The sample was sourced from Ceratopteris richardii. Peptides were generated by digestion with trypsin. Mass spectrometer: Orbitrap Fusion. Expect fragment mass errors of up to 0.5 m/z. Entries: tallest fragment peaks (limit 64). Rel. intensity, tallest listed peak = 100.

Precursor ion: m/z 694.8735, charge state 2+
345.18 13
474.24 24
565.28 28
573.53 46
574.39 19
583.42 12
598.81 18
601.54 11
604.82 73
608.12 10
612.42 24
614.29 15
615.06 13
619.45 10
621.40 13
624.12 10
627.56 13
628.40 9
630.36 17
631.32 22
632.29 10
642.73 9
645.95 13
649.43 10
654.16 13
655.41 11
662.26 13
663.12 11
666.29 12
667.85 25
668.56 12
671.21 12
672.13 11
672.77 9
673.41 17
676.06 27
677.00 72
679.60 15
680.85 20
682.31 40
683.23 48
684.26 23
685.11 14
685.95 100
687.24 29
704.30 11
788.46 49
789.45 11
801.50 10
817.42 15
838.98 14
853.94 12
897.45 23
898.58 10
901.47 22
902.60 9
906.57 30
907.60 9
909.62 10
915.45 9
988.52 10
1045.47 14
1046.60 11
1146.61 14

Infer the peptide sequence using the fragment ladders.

The precursor is at m/z 694.8735, its charge is 2+, and its neutral mass is 1387.732 Da.

Start at 19.018 (water plus a proton) and follow the y series from the C-terminus:
y(n) 345.18: +326.16 = tentatively Y + Y
y(n) 474.24: +129.06 = E
y(n) 573.53: +99.29 = V
y(n) 687.24: +113.71 = N
y(n) 788.46: +101.22 = T
y(n) 901.47: +113.01 = L/I
y(n) 988.52: +87.05 = S
y(n) 1045.47: +56.95 = G
y(n) 1146.61: +101.14 = T
Remaining mass between the last y ion and MH+: 242.13 = a gap that may be E + L/I, or K/Q + N (this step gives no order)

Together the steps give [242.13 Da]TGSLTNVE[326.16 Da], with each open stretch written as its mass. Any L could be I.

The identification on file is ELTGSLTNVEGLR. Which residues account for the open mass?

242.13: EL, 242.127 by calculation
326.16: GLR, 326.207 by calculation
Its calculated mass is 1387.731 Da, and the precursor gives 1387.732.

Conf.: firm, 99%
Peak labels:
685.95  prec-H2O²⁺
788.46  y7
573.53  y5
687.24  y6
474.24  y4
897.45  b9-H2O
901.47  y8
574.39  y5 13C
630.36  y12²⁺
1146.61  y11
1045.47  y10
345.18  y3
789.45  y7 13C
1046.60  y10 13C
898.58  b9-H2O 13C
988.52  y9
902.60  y8 13C
915.45  b9